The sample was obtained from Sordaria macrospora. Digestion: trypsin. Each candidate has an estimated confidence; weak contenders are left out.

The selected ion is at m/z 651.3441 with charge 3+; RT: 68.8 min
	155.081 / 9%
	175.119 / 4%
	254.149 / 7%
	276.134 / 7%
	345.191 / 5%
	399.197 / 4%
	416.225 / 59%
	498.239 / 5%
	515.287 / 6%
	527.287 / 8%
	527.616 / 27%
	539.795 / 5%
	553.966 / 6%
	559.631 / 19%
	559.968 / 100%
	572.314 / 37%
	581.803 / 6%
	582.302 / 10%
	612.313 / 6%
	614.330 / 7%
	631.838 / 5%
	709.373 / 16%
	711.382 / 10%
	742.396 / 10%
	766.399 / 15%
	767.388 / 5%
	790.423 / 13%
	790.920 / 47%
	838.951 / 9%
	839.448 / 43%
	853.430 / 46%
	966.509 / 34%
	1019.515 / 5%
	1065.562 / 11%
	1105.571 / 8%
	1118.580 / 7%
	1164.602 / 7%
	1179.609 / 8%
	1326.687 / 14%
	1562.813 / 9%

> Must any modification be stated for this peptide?
Modifications to report: none.

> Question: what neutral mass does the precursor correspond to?
Multiplying (m/z − 1.00728) by 3 gives a neutral mass of 1951.010 Da.

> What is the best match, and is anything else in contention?
AGFPPGVFNVLSGHGVPSGR
ID confidence: 0.99

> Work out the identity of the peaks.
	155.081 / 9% int PG
	175.119 / 4% y1
	254.149 / 7% int PGV
	276.134 / 7% b3
	345.191 / 5% n/a
	399.197 / 4% y4-NH3
	416.225 / 59% y4
	498.239 / 5% n/a
	515.287 / 6% y5
	527.287 / 8% n/a
	527.616 / 27% n/a
	539.795 / 5% n/a
	553.966 / 6% n/a
	559.631 / 19% y17+++
	559.968 / 100% n/a
	572.314 / 37% y6
	581.803 / 6% y12-NH3++
	582.302 / 10% n/a
	612.313 / 6% int PPGVFN
	614.330 / 7% int PGVFNV
	631.838 / 5% n/a
	709.373 / 16% y7
	711.382 / 10% n/a
	742.396 / 10% n/a
	766.399 / 15% y8
	767.388 / 5% n/a
	790.423 / 13% y16++
	790.920 / 47% n/a
	838.951 / 9% y17++
	839.448 / 43% n/a
	853.430 / 46% y9
	966.509 / 34% y10
	1019.515 / 5% n/a
	1065.562 / 11% y11
	1105.571 / 8% n/a
	1118.580 / 7% n/a
	1164.602 / 7% n/a
	1179.609 / 8% y12
	1326.687 / 14% y13
	1562.813 / 9% y16-NH3